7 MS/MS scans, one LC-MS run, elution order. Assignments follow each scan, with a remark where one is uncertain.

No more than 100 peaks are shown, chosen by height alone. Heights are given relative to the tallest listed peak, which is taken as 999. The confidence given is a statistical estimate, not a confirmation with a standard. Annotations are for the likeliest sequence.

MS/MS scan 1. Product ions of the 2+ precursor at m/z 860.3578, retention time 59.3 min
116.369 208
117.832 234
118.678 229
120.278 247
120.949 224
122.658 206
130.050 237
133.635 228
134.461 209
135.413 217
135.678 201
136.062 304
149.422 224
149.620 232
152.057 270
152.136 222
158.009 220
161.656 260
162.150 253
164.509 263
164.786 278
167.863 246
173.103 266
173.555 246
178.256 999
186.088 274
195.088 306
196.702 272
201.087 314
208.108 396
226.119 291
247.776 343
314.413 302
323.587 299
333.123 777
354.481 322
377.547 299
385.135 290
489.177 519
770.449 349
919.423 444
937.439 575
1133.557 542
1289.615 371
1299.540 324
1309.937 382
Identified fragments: b(2) at 201.087 | y(3) at 333.123 | y(5)-H3PO4 at 489.177 | b(10)-H2O at 919.423 | b(10) at 937.439 | b(12) at 1133.557 | b(14)-H3PO4 at 1289.615
Peptide call: EAAVAAHGTEPVSS(ph)PC(cam)G - strong, 85%; or EAAVAAHGTEPVS(ph)SPC(cam)G - very weak, 5%
These differ only in where the modification sits.
Mass error: +2.3 ppm

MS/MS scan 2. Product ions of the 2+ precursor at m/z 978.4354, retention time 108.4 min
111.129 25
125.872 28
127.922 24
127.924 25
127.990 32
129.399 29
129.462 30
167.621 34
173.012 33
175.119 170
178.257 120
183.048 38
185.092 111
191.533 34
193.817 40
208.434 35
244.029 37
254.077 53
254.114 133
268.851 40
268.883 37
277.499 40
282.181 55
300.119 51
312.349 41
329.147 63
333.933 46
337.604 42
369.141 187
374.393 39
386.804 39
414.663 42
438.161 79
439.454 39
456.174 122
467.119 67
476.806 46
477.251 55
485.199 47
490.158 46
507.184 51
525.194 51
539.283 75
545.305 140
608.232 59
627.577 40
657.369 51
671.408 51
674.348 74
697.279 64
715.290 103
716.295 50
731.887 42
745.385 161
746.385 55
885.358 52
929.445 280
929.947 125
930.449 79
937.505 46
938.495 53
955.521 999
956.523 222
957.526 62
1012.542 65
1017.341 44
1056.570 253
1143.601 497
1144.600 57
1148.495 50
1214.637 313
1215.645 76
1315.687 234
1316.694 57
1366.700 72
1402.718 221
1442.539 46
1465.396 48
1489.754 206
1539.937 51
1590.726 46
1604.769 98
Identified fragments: y(1) at 175.119 | b(2) at 185.092 | b(3)-H3PO4 at 254.114 | internal-PIA at 282.181 | internal-AEQ at 329.147 | b(4)-H3PO4 at 369.141 | b(5)-H3PO4 at 456.174 | b(4) at 467.119 | internal-PIAEQ at 539.283 | y(4) at 545.305 | y(5) at 674.348 | b(8)-H3PO4 at 715.290 | b(8)-H3PO4 M+1 at 716.295 | y(6) at 745.385 | y(6) M+1 at 746.385 | p-H3PO4++ at 929.445 | p-H3PO4++ M+1 at 929.947 | p-H3PO4++ M+2 at 930.449 | y(8)-H2O at 937.505 | y(8)-NH3 at 938.495 | y(8) at 955.521 | y(8) M+1 at 956.523 | y(8) M+2 at 957.526 | y(9) at 1056.570 | y(10) at 1143.601 | y(10) M+1 at 1144.600 | y(11) at 1214.637 | y(11) M+1 at 1215.645 | y(12) at 1315.687 | y(12) M+1 at 1316.694 | y(13) at 1402.718 | y(14) at 1489.754 | y(15) at 1604.769
Peptide call: SPS(ph)DSSTASTPIAEQIER - moderate, 70%; or S(ph)PSDSSTASTPIAEQIER - very weak, 25%
These differ only in where the modification sits.

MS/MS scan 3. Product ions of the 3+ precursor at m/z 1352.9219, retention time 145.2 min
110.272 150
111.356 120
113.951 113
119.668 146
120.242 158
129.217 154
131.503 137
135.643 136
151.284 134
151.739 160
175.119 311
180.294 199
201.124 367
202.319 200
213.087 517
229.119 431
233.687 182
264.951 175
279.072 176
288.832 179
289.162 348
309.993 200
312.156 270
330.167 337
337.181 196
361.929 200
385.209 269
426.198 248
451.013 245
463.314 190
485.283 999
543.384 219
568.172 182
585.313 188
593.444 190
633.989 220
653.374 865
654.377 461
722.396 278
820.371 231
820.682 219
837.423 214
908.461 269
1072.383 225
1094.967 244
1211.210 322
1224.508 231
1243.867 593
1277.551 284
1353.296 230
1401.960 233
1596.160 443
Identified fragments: y(1) at 175.119 | a(2) at 201.124 | b(2) at 229.119 | y(2) at 289.162 | b(3)-H2O at 312.156 | b(3) at 330.167 | internal-PDVN at 426.198 | y(4) at 485.283 | y(6) at 653.374 | y(6) M+1 at 654.377 | y(7)-H3PO4 at 722.396 | y(7) at 820.371 | y(8)-H3PO4 at 837.423 | y(9)-H3PO4 at 908.461
Peptide call: VETPDVNLDQEEEIQMETDEGQGGVNGHADS(ph)PAPVNR - strong, 90%
Mass error: +2.7 ppm

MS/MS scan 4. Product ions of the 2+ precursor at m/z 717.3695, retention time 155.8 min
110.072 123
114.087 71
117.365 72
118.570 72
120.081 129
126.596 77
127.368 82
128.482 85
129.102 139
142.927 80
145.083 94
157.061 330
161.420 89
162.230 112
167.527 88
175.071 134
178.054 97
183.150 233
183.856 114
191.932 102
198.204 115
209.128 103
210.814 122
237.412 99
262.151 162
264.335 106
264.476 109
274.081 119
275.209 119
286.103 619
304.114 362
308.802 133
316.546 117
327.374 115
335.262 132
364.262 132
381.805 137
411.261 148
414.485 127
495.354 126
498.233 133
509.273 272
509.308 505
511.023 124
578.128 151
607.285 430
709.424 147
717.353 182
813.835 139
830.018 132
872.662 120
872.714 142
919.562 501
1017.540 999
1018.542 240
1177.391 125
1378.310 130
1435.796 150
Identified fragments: y(1)-H2O at 129.102 | b(2)-H2O at 157.061 | b(2) at 175.071 | b(3)-H2O at 286.103 | b(3) at 304.114 | internal-PLTV at 411.261 | y(9)++ at 509.273 | y(5)-H3PO4 at 509.308 | y(5) at 607.285 | y(7)-H3PO4 at 709.424 | y(9)-H3PO4 at 919.562 | y(9) at 1017.540 | y(9) M+1 at 1018.542
Peptide call: SSELPLTVPVS(ph)PK - strong, 90%
Mass error: +2.1 ppm

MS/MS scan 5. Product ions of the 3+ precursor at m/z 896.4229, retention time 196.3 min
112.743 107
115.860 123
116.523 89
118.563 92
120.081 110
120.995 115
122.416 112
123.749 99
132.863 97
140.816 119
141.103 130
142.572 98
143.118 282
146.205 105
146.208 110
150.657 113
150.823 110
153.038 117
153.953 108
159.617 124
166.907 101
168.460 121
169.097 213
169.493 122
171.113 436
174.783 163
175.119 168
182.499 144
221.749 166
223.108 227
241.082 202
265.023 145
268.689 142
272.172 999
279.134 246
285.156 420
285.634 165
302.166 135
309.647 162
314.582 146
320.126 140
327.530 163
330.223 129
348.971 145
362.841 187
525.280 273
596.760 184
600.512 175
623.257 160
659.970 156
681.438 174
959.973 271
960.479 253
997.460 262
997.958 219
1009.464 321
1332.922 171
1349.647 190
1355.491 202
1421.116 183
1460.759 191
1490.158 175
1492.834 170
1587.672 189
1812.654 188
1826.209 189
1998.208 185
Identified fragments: Imm-F at 120.081 | a(2) at 143.118 | b(2) at 171.113 | y(1) at 175.119 | y(2) at 272.172 | b(3) at 285.156 | y(5)-H3PO4 at 525.280 | y(5) at 623.257 | y(19)-H3PO4++ at 959.973 | y(19)-H3PO4++ M+1 at 960.479
Peptide call: GLNLDGTPALSTLGGFS(ph)PASKPSS(ph)PR - very weak, 35%; or GLNLDGTPALSTLGGFSPAS(ph)KPSS(ph)PR - very weak, 15%
These differ only in where the modification sits.

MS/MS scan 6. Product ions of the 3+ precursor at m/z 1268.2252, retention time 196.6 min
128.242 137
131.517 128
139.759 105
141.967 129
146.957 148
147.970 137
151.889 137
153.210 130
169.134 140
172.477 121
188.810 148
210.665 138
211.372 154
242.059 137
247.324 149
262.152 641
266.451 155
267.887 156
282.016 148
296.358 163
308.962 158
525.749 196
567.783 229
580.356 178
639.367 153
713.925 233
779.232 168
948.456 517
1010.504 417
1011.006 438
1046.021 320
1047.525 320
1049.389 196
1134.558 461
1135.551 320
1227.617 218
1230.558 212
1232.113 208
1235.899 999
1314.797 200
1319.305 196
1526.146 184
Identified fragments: y(2) at 262.152 | y(10)++ at 567.783 | y(8) at 948.456 | y(19)++ at 1010.504 | y(19)++ M+1 at 1011.006 | y(20)++ at 1046.021 | y(9) at 1047.525 | y(10) at 1134.558 | y(10) M+1 at 1135.551
Peptide call: ADS(ph)PHVS(ph)GNEADTASLAPVDSSSSLLSVSHALYDSR - weak, 40%; or ADS(ph)PHVSGNEADTAS(ph)LAPVDSSSSLLSVSHALYDSR - very weak, 5%; or ADS(ph)PHVSGNEADT(ph)ASLAPVDSSSSLLSVSHALYDSR - very weak, 5%
These differ only in where the modification sits.

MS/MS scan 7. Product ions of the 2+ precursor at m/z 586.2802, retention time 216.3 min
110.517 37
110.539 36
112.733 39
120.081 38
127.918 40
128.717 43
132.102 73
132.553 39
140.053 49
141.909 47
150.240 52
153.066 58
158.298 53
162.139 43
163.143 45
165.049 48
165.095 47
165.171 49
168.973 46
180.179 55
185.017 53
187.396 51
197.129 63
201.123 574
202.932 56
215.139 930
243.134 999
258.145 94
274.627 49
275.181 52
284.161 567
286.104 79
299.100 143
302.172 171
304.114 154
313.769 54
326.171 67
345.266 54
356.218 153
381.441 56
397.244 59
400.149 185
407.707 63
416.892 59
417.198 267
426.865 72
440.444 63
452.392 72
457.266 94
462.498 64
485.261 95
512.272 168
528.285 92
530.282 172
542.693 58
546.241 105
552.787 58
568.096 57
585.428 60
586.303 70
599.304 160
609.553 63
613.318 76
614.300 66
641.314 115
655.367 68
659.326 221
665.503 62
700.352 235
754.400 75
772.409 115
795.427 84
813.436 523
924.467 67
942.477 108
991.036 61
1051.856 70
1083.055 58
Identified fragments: y(1) at 132.102 | y(2)-H3PO4 at 201.123 | a(2) at 215.139 | b(2) at 243.134 | internal-TSD-H2O at 286.104 | y(2) at 299.100 | y(3)-H3PO4 at 302.172 | internal-TSD at 304.114 | b(3) at 356.218 | y(3) at 400.149 | internal-LTSD at 417.198 | b(4) at 457.266 | y(5)-H3PO4 at 530.282 | b(6)-H2O at 641.314 | b(6) at 659.326 | b(7)-H2O at 754.400 | b(7) at 772.409 | b(9)-H3PO4 at 942.477
Peptide call: IELTSDLTS(ph)L - very strong, 98%
Mass error: +3.2 ppm

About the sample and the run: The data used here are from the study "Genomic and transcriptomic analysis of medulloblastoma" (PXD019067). Biological source: Mus musculus. Primary cerebellar neural progenitor cells, trypsin digestion, phosphopeptide analysis; nano-LC (EASY-nLC 1200, PepMap C18, 260 min gradient) on Orbitrap Fusion Lumos, data-dependent HCD MS/MS, label-free; PEAKS Studio 8.5. The sample: material: cerebellar neural progenitor cells (primary culture); extract: phosphopeptides. Digestion enzyme: trypsin.